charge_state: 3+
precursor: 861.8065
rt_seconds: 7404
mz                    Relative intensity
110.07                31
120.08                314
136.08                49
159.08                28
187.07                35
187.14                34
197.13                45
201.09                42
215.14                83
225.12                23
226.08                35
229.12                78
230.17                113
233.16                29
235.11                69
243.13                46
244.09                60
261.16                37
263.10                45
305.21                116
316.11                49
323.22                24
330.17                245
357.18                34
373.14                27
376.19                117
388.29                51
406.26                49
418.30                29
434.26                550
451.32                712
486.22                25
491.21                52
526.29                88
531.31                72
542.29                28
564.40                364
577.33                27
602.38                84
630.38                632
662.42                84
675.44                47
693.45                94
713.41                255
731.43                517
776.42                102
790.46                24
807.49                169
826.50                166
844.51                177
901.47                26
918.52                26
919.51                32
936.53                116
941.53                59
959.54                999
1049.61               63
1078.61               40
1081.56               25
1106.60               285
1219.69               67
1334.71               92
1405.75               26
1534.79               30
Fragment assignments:
y1+	451.32
y2+	564.40
y3+	693.45
y4+	807.49
y5+	936.53
y6+	1049.61
b1+	434.26
b2+	531.31
b3+	630.38
b4+	731.43
b5+	844.51
b6+	959.54
b7+	1106.60
b8+	1219.69
b9+	1334.71
b10+	1405.75
b11+	1534.79
y3-H2O+	675.44
y4-NH3+	790.46
y5-H2O+	918.52
y5-NH3+	919.51
b4-H2O+	713.41
b5-H2O+	826.50
b6-H2O+	941.53
a1+	406.26
a3+	602.38
a7+	1078.61
int(DA-CO)	159.08
int(DA)	187.07
int(TL-CO)	187.14
int(PV)	197.13
int(AE)	201.09
int(TL)	215.14
int(EL-H2O)	225.12
int(EN-H2O)	226.08
int(LD)	229.12
int(FL-CO)	233.16
int(DF-CO)	235.11
int(EL)	243.13
int(EN)	244.09
int(FL)	261.16
int(DF)	263.10
int(DAE)	316.11
int(TLD)	330.17
int(LEN)	357.18
int(ENE)	373.14
int(LDF)	376.19
int(ELEN)	486.22
int(DFLD)	491.21
int(PVTLD)	526.29
immonium F	120.08
intact tag	305.21
Interpretation: (+304.21)-EPVTLDFLDAELENEIK(+304.21)
Conf.: 0.99
Monoisotopic mass: 2582.3976 Da; Share of listed intensity explained: 93%; Protein match: Voltage-dependent calcium channel subunit alpha-2/delta-1 (Cacna2d1, O08532); Residues: 555-571; Species: Mus musculus; Precursor neutral mass: 2582.398 Da; Residues the ladder does not order: none

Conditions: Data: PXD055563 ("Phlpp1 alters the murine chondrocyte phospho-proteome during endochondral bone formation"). The biological material was derived from Mus musculus. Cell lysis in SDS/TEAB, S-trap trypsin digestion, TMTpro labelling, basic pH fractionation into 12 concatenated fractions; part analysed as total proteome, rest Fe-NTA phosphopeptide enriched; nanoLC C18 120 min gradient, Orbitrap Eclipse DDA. Sample conditions: material: chondrocytes; extract: total protein (unenriched); fraction: 07. Digestion enzyme: trypsin.